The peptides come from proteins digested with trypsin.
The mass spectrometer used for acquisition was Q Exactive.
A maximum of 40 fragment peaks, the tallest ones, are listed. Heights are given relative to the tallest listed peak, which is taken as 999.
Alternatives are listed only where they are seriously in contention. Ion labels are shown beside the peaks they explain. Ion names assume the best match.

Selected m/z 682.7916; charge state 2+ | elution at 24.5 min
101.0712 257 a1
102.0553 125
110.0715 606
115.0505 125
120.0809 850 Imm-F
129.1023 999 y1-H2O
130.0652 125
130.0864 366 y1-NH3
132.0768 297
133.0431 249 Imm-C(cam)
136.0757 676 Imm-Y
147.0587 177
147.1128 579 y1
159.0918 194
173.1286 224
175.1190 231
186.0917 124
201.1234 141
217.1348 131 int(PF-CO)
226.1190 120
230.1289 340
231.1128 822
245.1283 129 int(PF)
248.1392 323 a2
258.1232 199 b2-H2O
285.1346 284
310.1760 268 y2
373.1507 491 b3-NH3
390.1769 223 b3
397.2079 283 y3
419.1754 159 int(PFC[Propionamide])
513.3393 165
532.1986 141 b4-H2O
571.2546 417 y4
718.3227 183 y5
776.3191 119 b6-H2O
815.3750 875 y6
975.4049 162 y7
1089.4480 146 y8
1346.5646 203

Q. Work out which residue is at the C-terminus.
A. The residue is lysine (K).

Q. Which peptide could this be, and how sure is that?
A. QFNC[Carbamidomethyl]PFC[Propionamide]SYK
Reliability: high, 90%

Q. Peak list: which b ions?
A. b3.

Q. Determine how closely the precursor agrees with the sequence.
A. Expected m/z 682.7917; deviation -0.2 ppm.